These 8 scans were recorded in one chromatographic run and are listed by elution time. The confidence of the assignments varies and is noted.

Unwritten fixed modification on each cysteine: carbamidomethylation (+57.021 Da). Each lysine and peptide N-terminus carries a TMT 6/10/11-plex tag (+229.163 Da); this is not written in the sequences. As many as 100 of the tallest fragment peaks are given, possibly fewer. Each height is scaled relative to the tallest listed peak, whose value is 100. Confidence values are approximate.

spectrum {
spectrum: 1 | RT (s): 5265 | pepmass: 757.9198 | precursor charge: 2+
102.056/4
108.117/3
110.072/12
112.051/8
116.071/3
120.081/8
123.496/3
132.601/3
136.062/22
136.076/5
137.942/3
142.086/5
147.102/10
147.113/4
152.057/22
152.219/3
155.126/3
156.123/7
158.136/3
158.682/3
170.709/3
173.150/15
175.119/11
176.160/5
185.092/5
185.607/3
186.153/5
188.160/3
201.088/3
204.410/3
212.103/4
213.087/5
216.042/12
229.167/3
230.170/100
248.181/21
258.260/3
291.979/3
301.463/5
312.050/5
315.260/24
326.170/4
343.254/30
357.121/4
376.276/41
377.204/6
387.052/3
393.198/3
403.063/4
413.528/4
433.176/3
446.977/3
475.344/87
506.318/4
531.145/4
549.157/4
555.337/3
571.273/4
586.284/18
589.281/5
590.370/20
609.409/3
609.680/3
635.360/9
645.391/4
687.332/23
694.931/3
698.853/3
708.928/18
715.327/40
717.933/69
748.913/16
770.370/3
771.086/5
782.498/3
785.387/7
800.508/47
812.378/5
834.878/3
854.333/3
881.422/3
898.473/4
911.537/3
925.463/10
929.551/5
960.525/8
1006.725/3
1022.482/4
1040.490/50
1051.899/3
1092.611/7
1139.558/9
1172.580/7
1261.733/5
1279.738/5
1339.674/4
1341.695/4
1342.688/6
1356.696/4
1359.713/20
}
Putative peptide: IY[+79.9663]EPLDVK
Conf.: 99%
Alternative assignments: -
Calculated mass: 1513.8199 Da
Intensity explained: 55%
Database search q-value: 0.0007
From protein: Cytosolic phospholipase A2 (PLA2G4A, P47712)
Residues: 534-541
Annotated peaks: 102.056: immonium E, 136.076: immonium Y, 216.042: immonium Y(ph), 230.170: whole tag, 315.260: a1+, 326.170: int. PLD, 343.254: b1+, 376.276: y1+, 475.344: y2+, 586.284: b2+, 590.370: y3+, 687.332: a3+, 708.928: precursor-H3PO4++, 715.327: b3+, 748.913: precursor-H2O++, 782.498: y5-H2O+, 800.508: y5+, 812.378: b4+, 911.537: y6-H2O+, 925.463: b5+, 929.551: y6+, 1022.482: b6-H2O+, 1040.490: b6+, 1139.558: b7+, 1172.580: y7+

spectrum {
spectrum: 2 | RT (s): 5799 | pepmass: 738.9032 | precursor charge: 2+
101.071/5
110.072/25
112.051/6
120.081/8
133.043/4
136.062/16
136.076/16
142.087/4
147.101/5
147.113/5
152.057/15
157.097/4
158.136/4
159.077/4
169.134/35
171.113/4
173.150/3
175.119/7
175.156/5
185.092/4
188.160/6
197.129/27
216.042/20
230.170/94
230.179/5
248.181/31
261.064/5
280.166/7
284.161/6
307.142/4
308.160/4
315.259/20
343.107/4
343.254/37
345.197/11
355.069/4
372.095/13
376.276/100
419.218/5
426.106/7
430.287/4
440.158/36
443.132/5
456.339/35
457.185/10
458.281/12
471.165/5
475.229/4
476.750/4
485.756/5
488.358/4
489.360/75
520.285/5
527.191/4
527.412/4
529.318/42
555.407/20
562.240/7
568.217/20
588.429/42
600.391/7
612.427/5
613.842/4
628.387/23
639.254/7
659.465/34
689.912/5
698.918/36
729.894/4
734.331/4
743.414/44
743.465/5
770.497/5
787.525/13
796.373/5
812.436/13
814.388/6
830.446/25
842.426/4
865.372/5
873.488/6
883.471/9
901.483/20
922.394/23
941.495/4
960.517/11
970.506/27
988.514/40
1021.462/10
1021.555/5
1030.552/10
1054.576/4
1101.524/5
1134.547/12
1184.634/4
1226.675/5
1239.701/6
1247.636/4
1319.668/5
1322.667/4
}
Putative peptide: ILVGMY[+79.9663]DK
Conf.: 99%
Alternative assignments: -
Calculated mass: 1475.7865 Da
Intensity explained: 30%
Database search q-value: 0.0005
From protein: Breast cancer anti-estrogen resistance protein 1 (BCAR1, P56945)
Residues: 62-69
Annotated peaks: 136.076: immonium Y, 216.042: immonium Y(ph), 230.170: whole tag, 315.259: a1+, 343.254: b1+, 376.276: y1+, 456.339: b2+, 527.412: a3+, 555.407: b3+, 612.427: b4+, 689.912: precursor-H3PO4++, 729.894: precursor-H2O++, 734.331: y3+, 743.465: b5+, 865.372: y4+, 922.394: y5+, 1021.462: y6+, 1101.524: b7+, 1134.547: y7+

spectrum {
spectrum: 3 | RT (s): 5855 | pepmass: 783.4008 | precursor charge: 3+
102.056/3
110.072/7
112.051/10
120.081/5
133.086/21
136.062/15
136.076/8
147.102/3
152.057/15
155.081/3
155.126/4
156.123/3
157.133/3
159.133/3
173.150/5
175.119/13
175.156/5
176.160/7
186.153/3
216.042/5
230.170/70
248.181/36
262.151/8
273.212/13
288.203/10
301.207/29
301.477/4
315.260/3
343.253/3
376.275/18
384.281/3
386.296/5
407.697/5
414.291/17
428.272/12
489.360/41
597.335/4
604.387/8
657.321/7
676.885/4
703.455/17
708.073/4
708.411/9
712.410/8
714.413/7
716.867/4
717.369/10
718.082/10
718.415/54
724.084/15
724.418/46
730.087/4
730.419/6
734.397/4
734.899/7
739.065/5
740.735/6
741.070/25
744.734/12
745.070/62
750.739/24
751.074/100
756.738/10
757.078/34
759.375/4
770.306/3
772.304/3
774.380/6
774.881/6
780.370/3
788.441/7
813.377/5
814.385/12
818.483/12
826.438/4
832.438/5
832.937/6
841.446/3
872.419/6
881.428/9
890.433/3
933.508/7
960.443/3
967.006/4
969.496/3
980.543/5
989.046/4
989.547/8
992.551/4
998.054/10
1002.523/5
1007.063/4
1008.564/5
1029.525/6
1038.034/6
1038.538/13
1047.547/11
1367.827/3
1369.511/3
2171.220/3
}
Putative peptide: AIY[+79.9663]S[+79.9663]SFKDDVDLK
Conf.: 55%
Alternative assignments: AIY[+79.9663]SS[+79.9663]FKDDVDLK [40%]
The site of the modification is ambiguous.
From protein: Kin of IRRE-like protein 1 (KIRREL1, Q96J84)
Residues: 570-582
Annotated peaks (top candidate): 120.081: immonium F, 136.076: immonium Y, 216.042: immonium Y(ph), 230.170: whole tag, 273.212: a1+, 301.207: b1+, 376.275: y1+, 386.296: a2+, 414.291: b2+, 489.360: y2+, 604.387: y3+, 657.321: b3+, 703.455: y4+, 716.867: b8-H3PO4++, 750.739: precursor-H3PO4+++, 774.380: b9-H3PO4++, 774.881: b9-H3PO4++ M+1, 813.377: b5-H3PO4+, 818.483: y5+, 881.428: b11-H3PO4++, 933.508: y6+, 960.443: b6-H3PO4+

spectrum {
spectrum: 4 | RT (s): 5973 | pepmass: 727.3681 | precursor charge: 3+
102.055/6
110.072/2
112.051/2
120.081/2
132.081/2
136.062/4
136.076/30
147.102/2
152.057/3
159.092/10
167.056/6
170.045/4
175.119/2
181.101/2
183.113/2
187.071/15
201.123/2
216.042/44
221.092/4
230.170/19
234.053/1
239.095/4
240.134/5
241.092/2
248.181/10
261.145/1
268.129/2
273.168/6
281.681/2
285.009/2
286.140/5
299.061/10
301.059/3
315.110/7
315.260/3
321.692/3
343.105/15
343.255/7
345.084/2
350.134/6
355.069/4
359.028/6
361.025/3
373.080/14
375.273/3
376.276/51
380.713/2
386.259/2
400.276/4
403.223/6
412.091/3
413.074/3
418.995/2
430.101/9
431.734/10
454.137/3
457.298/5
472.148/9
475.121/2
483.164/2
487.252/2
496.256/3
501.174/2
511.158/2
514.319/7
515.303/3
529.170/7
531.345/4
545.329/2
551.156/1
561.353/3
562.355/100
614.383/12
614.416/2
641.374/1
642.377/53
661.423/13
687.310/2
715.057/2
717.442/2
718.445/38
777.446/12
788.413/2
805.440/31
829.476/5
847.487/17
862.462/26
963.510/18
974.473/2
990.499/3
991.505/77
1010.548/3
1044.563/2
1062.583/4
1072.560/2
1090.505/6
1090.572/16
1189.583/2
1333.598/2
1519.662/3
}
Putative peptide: LGGGQYGEVY[+79.9663]EGVWK
Conf.: 99%
Alternative assignments: -
Calculated mass: 2179.0757 Da
Intensity explained: 82%
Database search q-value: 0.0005
From protein: Tyrosine-protein kinase ABL1 (ABL1, P00519)
Residues: 248-262
Annotated peaks: 102.055: immonium E, 136.076: immonium Y, 159.092: immonium W, 187.071: int. GE, 216.042: immonium Y(ph), 221.092: int. YG, 230.170: whole tag, 268.129: int. GEV-H2O, 273.168: y2-NH3++, 281.681: y2++, 286.140: int. GEV, 315.110: int. VY[+79.9663]-CO, 315.260: a1+, 343.105: int. VY[+79.9663], 343.255: b1+, 345.084: int. Y[+79.9663]E-CO, 350.134: int. YGE, 355.069: int. Y[+79.9663]E-H2O, 373.080: int. Y[+79.9663]E, 376.276: y1+, 400.276: b2+, 412.091: int. Y[+79.9663]EG-H2O, 430.101: int. Y[+79.9663]EG, 454.137: int. EVY[+79.9663]-H2O, 457.298: b3+, 472.148: int. EVY[+79.9663], 514.319: b4+, 529.170: int. GEVY[+79.9663], 545.329: y2-NH3+, 562.355: y2+, 614.383: a5+, 642.377: b5+, 661.423: y3+, 718.445: y4+, 777.446: a6+, 788.413: b6-NH3+, 805.440: b6+, 829.476: y5-H2O+, 847.487: y5+, 862.462: b7+, 963.510: a8+, 974.473: b8-NH3+, 991.505: b8+, 1062.583: a9+, 1072.560: b9-H2O+, 1090.572: b9+, 1189.583: y7+, 1333.598: b10+, 1519.662: b12+

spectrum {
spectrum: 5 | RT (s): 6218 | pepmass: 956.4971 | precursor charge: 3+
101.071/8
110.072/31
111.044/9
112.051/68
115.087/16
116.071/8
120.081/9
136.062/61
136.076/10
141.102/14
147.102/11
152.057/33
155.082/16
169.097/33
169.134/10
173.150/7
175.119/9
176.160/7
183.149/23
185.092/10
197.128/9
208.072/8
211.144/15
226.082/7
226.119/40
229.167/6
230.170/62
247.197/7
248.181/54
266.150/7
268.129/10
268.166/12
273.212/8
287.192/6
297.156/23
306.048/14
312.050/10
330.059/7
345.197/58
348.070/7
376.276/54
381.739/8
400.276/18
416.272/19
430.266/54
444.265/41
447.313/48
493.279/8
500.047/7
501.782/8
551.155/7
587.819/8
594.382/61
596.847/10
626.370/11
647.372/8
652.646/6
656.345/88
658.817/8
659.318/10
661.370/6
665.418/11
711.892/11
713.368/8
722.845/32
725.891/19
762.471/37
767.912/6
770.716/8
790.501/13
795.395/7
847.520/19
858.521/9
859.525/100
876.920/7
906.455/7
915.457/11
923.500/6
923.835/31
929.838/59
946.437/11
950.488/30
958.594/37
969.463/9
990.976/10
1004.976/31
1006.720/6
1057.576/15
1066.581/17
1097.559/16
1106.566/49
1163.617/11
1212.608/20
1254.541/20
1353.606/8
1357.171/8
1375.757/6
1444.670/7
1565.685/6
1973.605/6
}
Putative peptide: DVPDGPLLREETY[+79.9663]DVPPAFAK
Conf.: 70%
Alternative assignments: DVPDGPLLREET[+79.9663]YDVPPAFAK [25%]
The site of the modification is ambiguous.
From protein: Breast cancer anti-estrogen resistance protein 1 (BCAR1, P56945)
Residues: 315-335
Annotated peaks (top candidate): 120.081: immonium F, 136.076: immonium Y, 141.102: int. PA-CO, 155.082: int. GP, 169.097: int. PA, 169.134: int. VP-CO, 183.149: int. PL-CO, 197.128: int. VP, 211.144: int. PL, 230.170: whole tag, 266.150: int. PPA, 268.166: int. GPL, 345.197: b1+, 376.276: y1+, 381.739: y5++, 416.272: a2+, 430.266: y6++, 444.265: b2+, 447.313: y2+, 594.382: y3+, 596.847: b9++, 656.345: b4+, 661.370: b10++, 665.418: y4+, 713.368: b5+, 725.891: b11++, 762.471: y5+, 859.525: y6+, 923.500: b7+, 923.835: precursor-H3PO4+++, 946.437: b14-H2O++, 950.488: precursor-H2O+++, 958.594: y7+, 1004.976: b15++, 1097.559: y17-H2O++, 1106.566: y17++, 1212.608: y19++

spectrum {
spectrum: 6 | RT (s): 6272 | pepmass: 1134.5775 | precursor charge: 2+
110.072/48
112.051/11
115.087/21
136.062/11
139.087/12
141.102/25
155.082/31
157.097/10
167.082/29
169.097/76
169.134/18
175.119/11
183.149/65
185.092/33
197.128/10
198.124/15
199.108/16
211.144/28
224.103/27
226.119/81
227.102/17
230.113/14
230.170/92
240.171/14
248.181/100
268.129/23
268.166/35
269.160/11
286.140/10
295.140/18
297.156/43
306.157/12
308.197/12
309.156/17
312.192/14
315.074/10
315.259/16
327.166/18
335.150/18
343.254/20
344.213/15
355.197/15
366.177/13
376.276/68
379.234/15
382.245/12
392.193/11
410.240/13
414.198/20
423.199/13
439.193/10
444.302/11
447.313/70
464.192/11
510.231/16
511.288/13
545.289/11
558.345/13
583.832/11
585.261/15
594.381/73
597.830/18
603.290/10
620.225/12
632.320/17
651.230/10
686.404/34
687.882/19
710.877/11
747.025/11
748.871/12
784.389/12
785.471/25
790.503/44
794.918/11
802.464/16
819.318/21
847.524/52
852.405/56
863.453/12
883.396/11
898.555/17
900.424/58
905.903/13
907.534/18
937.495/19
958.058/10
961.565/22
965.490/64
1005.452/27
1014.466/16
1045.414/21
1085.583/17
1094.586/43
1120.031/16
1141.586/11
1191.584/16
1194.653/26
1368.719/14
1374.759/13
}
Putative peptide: ITNQVIY[+79.9663]LNPPIEECR
Conf.: 90%
Alternative assignments: -
Calculated mass: 2267.1224 Da
Intensity explained: 17%
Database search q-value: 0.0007
From protein: Cytoplasmic dynein 1 heavy chain 1 (DYNC1H1, Q14204)
Residues: 964-979
Annotated peaks: 175.119: y1+, 230.170: whole tag, 315.259: a1+, 335.150: y2+, 343.254: b1+, 444.302: b2+, 464.192: y3+, 558.345: b3+, 686.404: b4+, 785.471: b5+, 883.396: y7-NH3+, 898.555: b6+, 900.424: y7+, 1014.466: y8+, 1085.583: precursor-H3PO4++, 1141.586: b7+, 1368.719: b9+

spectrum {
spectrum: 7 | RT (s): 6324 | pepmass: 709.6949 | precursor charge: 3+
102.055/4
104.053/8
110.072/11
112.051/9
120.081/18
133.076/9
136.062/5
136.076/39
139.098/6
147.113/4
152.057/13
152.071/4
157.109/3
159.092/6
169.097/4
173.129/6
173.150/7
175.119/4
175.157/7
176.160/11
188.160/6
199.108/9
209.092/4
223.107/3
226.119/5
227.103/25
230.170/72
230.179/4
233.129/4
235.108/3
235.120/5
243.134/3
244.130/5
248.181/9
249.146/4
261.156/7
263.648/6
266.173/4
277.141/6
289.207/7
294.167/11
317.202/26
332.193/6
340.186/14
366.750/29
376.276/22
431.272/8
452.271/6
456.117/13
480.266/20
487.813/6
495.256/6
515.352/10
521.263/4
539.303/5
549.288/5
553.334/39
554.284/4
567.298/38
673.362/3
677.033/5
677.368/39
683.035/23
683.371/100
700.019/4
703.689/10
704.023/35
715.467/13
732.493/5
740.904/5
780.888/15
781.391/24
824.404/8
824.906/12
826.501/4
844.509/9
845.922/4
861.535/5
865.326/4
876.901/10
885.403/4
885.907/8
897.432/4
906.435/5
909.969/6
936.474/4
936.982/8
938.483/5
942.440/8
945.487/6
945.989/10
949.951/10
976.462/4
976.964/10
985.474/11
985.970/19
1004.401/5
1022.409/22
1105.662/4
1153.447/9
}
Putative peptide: SYSPY[+79.9663]DMLESIRK
Conf.: 99%
Alternative assignments: -
Calculated mass: 2126.0525 Da
Intensity explained: 47%
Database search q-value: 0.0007
Annotated peaks: 102.055: immonium E, 104.053: immonium M, 136.076: immonium Y, 230.170: whole tag, 289.207: a1+, 317.202: b1+, 366.750: y4++, 376.276: y1+, 431.272: y5++, 452.271: a2+, 456.117: int. PY[+79.9663]D, 480.266: b2+, 487.813: y6++, 515.352: y2-NH3+, 539.303: a3+, 549.288: b3-H2O+, 553.334: y7++, 567.298: b3+, 677.033: precursor-H3PO4+++, 703.689: precursor-H2O+++, 704.023: precursor-NH3+++, 715.467: y4-NH3+, 732.493: y4+, 780.888: y10++, 781.391: y10++ M+1, 824.404: y11++, 824.906: y11++ M+1, 844.509: y5-NH3+, 861.535: y5+, 897.432: y12-NH3++, 1004.401: b6-H2O+, 1022.409: b6+, 1105.662: y7+, 1153.447: b7+

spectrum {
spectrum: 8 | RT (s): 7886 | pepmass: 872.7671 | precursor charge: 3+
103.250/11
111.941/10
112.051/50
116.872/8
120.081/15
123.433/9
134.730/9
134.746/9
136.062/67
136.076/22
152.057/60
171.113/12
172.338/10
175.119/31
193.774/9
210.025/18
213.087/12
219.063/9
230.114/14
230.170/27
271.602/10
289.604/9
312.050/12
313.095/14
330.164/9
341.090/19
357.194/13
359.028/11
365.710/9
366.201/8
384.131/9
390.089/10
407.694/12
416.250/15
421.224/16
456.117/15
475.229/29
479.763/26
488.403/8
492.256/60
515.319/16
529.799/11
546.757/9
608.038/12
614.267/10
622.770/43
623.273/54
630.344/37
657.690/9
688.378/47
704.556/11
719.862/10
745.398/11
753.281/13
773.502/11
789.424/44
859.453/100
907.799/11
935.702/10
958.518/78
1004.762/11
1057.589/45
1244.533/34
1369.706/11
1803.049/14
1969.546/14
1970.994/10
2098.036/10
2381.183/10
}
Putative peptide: WVDTQVVLAMPY[+79.9663]DTPVPGYR
Conf.: 99%
Alternative assignments: -
Calculated mass: 2615.2698 Da
Intensity explained: 53%
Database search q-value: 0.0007
Annotated peaks: 136.076: immonium Y, 175.119: y1+, 230.114: int. TQ, 230.170: whole tag, 313.095: int. PY[+79.9663]-CO, 341.090: int. PY[+79.9663], 416.250: b1+, 456.117: int. PY[+79.9663]D, 475.229: y4-NH3+, 492.256: y4+, 515.319: b2+, 622.770: y10++, 623.273: y10++ M+1, 630.344: b3+, 688.378: y6+, 753.281: int. PY[+79.9663]DTPV, 789.424: y7+, 859.453: b5+, 958.518: b6+, 1057.589: b7+, 1244.533: y10+

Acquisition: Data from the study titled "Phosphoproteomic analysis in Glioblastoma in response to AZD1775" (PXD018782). The sample was sourced from Homo sapiens. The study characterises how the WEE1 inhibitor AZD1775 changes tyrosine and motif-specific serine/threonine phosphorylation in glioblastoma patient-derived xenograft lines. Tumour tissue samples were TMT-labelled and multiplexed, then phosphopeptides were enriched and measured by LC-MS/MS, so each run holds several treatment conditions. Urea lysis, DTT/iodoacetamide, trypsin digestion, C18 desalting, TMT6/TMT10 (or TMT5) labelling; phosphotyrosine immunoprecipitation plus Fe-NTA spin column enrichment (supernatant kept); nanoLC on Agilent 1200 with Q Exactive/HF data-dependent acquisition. Experimental condition: strain: patient-derived xenograft line GBM22; material: glioblastoma xenograft tumour tissue; health: glioblastoma; method: TMT6plex labelling. Protein cleavage by trypsin. Ion dissociation was performed by HCD.